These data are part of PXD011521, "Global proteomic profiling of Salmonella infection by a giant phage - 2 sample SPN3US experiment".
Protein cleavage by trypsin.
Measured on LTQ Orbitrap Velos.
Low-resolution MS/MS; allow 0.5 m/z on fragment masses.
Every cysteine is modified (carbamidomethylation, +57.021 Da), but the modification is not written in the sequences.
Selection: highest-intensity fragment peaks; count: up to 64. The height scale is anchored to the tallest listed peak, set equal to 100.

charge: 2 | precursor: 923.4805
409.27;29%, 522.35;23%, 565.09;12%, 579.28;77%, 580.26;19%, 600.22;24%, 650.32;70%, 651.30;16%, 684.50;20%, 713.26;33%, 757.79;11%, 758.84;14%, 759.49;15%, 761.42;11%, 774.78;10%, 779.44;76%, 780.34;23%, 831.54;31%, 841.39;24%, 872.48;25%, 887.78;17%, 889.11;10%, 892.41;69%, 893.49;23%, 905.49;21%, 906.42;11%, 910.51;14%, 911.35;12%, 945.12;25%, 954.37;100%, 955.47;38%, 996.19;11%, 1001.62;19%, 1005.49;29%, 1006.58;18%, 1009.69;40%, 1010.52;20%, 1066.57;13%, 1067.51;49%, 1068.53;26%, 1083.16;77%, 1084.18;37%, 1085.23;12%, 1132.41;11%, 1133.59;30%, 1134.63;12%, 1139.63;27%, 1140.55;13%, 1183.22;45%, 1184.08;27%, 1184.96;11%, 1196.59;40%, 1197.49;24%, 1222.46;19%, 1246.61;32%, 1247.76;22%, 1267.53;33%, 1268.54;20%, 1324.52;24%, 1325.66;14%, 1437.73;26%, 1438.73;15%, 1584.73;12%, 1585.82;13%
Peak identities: 409.27 is y3 +FSR; 522.35 is y4 +L; 579.28 is y5 +G; 650.32 is y6 +A; 779.44 is y7 +E; 892.41 is y8 +L; 1005.49 is y9 +I; 1133.59 is y10 +Q; 1246.61 is y11 +L; 600.22 is b5; 713.26 is b6 +L; 841.39 is b7 +Q; 954.37 is b8 +I; 1067.51 is b9 +L; 1196.59 is b10 +E; 1267.53 is b11 +A; 1324.52 is b12 +G; 1437.73 is b13 +L; 1584.73 is b14 +F; 761.42 is y7-H2O; 580.26 is y5 13C; 651.30 is y6 13C; 780.34 is y7 13C; 893.49 is y8 13C; 955.47 is b8 13C; 1006.58 is y9 13C; 1068.53 is b9 13C; 1134.63 is y10 13C; 1197.49 is b10 13C; 1247.76 is y11 13C; 1268.54 is b11 13C; 1325.66 is b12 13C; 1438.73 is b13 13C; 1585.82 is b14 13C
Possible identities:
1) [Delta:H(2)C(2)]-DLSEELQILEAGLFSR (highly likely, 90%)
Mods: an acetaldehyde adduct on the N-terminus
Mass error: -3.0 ppm
Cleavages seen: 10 of 15
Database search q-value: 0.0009